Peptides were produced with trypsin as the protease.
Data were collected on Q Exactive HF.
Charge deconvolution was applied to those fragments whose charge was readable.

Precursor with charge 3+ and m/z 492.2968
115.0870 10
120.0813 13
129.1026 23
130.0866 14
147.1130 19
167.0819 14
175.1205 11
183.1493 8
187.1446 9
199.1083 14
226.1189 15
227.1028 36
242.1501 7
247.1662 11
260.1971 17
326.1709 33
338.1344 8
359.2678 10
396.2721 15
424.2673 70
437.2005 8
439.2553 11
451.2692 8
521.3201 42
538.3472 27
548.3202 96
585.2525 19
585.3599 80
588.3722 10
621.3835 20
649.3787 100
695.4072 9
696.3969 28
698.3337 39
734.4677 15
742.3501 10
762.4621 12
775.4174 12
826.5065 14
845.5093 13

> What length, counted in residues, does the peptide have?
13 amino acid residues.

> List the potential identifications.
GRPLPQIQPEVLK
Probability: 99%

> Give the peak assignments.
649.3787 b6; 585.3599 y5; 424.2673 b4; 521.3201 b5; 227.1028 int PE; 326.1709 int PEV; 696.3969 y6-NH3; 129.1026 y1-H2O; 621.3835 a6; 147.1130 y1; 260.1971 y2; 396.2721 a4; 734.4677 a7; 226.1189 int PQ; 130.0866 y1-NH3; 199.1083 int PE-CO; 826.5065 y7; 762.4621 b7; 439.2553 int PEVL; 359.2678 y3; 695.4072 y6-H2O; 242.1501 int QI

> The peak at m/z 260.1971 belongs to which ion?
Ion y2 is the peak at m/z 260.1971: the last 2 residues (LK), charge 1+.